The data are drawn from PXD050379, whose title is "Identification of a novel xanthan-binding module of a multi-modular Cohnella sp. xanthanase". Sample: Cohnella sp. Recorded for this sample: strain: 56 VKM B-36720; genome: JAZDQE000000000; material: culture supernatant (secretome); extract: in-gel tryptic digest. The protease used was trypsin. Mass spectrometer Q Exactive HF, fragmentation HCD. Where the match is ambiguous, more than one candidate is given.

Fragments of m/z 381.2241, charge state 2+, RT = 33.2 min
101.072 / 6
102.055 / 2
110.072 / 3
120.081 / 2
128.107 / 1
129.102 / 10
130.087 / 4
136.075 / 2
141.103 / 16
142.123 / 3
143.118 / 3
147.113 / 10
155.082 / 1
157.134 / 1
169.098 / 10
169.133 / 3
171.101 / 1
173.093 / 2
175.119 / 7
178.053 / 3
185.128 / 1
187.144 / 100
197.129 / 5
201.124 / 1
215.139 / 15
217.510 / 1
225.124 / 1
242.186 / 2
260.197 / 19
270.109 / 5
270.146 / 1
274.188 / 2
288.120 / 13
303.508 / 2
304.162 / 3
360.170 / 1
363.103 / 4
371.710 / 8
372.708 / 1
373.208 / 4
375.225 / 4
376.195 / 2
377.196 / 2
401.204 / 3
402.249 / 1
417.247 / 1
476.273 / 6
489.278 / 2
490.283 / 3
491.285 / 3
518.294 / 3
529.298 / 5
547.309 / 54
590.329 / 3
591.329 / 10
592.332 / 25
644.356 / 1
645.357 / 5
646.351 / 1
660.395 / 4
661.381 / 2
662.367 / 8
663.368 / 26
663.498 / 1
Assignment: TLATDIK
Match probability: 99%
Not ruled out: n/a
Formula: C33H60N8O12 | Backbone bonds with an ion: 6 of 6 | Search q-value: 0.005 | Neutral mass: 760.434 Da | Residues the ladder does not order: none
Annotated peaks:
y(1) 147.113
y(2) 260.197
y(3) 375.225
y(4) 476.273
y(5) 547.309
y(6) 660.395
b(2) 215.139
y(1)-H2O 129.102
y(1)-NH3 130.087
y(2)-H2O 242.186
y(5)-H2O 529.298
b(2)-H2O 197.129
a(2) 187.144
prec-NH3^2 372.708
internal AT-H2O 155.082
internal LA-CO 157.134
internal AT 173.093
internal LA 185.128
internal ATD-H2O 270.109
internal ATD 288.120
internal LATD 401.204